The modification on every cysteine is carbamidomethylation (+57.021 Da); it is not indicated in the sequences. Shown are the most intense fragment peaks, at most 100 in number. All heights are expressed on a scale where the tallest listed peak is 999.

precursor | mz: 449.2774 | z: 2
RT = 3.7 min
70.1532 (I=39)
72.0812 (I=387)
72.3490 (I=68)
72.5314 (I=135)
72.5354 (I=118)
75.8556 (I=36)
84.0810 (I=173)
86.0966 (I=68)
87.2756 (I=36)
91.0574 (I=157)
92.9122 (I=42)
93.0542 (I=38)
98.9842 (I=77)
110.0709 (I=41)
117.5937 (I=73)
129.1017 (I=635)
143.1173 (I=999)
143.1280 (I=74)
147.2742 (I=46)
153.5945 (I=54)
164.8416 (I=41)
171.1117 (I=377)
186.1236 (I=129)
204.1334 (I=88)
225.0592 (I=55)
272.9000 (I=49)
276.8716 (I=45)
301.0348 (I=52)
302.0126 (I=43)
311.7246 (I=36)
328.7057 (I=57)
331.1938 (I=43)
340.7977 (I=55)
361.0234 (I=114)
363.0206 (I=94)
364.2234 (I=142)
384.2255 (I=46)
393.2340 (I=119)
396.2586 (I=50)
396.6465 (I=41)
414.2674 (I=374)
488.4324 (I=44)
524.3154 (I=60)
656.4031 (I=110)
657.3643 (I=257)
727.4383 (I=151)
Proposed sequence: AVAGGKPLGK
ID confidence: 0.90
Elemental formula: C40H72N12O11 | Error: -4.6 ppm | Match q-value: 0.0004 | Protein match: CBS domain-containing protein (NITMOv2_1735, A0A0K2GB32) | Position in protein: 58-67 | Measured neutral mass: 896.540 Da
Assignments: 72.0812 V immonium, 84.0810 K-NH3 immonium, 86.0966 L/I immonium, 129.1017 y1-H2O, 143.1173 a2, 171.1117 b2, 186.1236 y2-H2O, 204.1334 y2, 328.7057 y7^2, 364.2234 y8^2, 396.2586 y4-H2O, 414.2674 y4, 656.4031 y7, 727.4383 y8

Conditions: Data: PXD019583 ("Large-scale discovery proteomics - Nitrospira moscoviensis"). The sample was obtained from Nitrospira moscoviensis. Sample details: run type: fraction series; strain: M-1; genome: NZ_CP011801.1; material: cells; medium: NOB mineral salts medium with nitrite; setting: membrane bioreactor, steady state; extract: soluble protein fraction, high pH reversed-phase fractionated; fraction: high pH fraction 7. The enzyme used for digestion was trypsin. Measurements were performed with Q Exactive as the instrument.